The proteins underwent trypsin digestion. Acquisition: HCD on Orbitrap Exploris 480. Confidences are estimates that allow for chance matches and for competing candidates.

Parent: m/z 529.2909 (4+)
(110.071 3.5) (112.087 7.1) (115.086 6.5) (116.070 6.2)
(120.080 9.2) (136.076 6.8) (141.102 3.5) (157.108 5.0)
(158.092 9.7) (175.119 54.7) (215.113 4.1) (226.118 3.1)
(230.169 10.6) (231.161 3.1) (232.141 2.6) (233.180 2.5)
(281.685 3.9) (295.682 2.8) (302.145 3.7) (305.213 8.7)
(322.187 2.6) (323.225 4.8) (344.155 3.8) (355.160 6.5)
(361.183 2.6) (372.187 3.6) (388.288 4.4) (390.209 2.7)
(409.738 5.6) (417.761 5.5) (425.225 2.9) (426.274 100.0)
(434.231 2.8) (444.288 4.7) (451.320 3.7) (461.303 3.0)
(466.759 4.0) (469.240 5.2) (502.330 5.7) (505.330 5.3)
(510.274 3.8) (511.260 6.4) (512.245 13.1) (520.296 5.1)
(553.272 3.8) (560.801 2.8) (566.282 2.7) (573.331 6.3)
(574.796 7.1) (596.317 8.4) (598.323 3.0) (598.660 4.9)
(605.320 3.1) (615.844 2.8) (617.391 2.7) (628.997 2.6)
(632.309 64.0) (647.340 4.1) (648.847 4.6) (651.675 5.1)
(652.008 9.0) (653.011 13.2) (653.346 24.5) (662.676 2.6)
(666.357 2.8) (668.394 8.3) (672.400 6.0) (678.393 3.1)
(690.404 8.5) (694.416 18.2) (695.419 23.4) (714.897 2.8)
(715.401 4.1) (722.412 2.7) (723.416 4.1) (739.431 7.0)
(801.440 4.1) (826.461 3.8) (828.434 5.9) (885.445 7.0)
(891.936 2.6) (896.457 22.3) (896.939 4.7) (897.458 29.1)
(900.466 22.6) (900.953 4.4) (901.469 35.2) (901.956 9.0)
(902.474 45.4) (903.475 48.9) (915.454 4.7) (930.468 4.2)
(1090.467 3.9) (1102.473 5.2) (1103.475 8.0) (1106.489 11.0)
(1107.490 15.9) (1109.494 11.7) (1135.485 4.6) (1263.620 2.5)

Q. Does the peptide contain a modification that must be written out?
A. Yes. Modification entry: a TMTpro tag on the N-terminus and a TMTpro tag on K10.

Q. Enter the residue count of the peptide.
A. A total of 12 residues.

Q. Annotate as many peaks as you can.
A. 175.12 (y1 +R) | 322.19 (y2 +F) | 426.27 (y4^2 +PK[+304.2071]) | 648.85 (y8^2) | 231.16 (b1^2 +[+304.2071]-R) | 295.68 (b2^2 +E) | 409.74 (b4^2 +VE) | 466.76 (b5^2 +N) | 510.27 (b6^2 +S) | 574.80 (b7^2 +E) | 1263.62 (b8 +D) | 632.31 (b8^2) | 598.32 (b10^3 +PK[+304.2071]) | 157.11 (y1-H2O) | 158.09 (y1-NH3) | 417.76 (y4-NH3^2) | 573.33 (b2-NH3) | 672.40 (b3-NH3) | 801.44 (b4-NH3) | 566.28 (b7-NH3^2) | 112.09 (immonium R-NH3) | 120.08 (immonium F) | 305.21 (tag ion) | 598.66 (b10^3 13C)

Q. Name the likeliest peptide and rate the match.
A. [+304.2071]-REVENSEDPK[+304.2071]FR 0.99

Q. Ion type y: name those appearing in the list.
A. y1, y2, y4 and y8.

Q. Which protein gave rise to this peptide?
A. Vinculin (VCL, P18206), residues 769 to 780.